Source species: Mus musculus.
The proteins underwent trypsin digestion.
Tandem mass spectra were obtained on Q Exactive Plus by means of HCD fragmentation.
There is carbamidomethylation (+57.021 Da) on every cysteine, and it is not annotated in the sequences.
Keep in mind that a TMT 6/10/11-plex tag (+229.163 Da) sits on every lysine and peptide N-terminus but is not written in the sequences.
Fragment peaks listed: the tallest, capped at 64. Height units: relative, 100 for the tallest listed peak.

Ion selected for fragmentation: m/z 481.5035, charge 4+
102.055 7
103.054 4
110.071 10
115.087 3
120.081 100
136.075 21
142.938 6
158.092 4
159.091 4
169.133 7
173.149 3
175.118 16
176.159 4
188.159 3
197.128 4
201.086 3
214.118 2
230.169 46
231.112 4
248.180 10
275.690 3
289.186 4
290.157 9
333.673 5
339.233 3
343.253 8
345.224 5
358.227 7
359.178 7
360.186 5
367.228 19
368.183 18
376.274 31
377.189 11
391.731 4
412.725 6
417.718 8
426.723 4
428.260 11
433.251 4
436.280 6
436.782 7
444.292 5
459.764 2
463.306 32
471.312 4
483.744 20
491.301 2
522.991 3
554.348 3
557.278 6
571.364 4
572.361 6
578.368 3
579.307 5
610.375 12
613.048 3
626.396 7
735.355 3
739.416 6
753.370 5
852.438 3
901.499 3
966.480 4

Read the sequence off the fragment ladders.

A precursor at m/z 481.5035 with charge 4+ means a neutral mass of 1921.985 Da.

Reading the y ions from the C-terminus, with water plus a proton (19.018) as the start:
y1 376.274: +357.256 = K(+229.16)
y2 463.306: +87.032 = S
y3 610.375: +147.069 = F
y4 739.416: +129.041 = E
Last y ion to MH+: 1183.58 = unidentified residues

b series read N-terminus first; origin at a proton (1.007):
b1 367.228: +366.221 = H with the terminal +229.16
b3 579.307: +212.079 = a gap that fits D + P (order open)
b5 753.370: +174.063 = tentatively S + S
b6 852.438: +99.068 = V
b7 966.480: +114.042 = N

b 966.480 plus y 739.416 differs from the neutral mass plus two protons by 218.10 = a gap that fits A + F (order open)

Sequence with mass gaps: H[212.079][174.063]VN[218.10]EFSK.

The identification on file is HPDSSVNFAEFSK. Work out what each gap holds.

PD weighs 212.080, for the gap of 212.079.
SS weighs 174.064, for the gap of 174.063.
FA weighs 218.106, for the gap of 218.10.
Its calculated mass is 1921.994 Da, and the precursor gives 1921.985.

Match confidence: 0.99
Annotation: 102.06: imm. E; 110.07: imm. H; 120.08: imm. F; 201.09: int AE; 214.12: int VN; 230.17: tag ion; 290.16: b3++; 333.67: b4++; 339.23: a1; 367.23: b1; 368.18: b5-H2O++; 376.27: y1; 377.19: b5++; 417.72: b6-H2O++; 426.72: b6++; 463.31: y2; 483.74: b7++; 557.28: b8++; 579.31: b3; 610.38: y3; 735.36: b5-H2O; 739.42: y4; 753.37: b5; 852.44: b6; 966.48: b7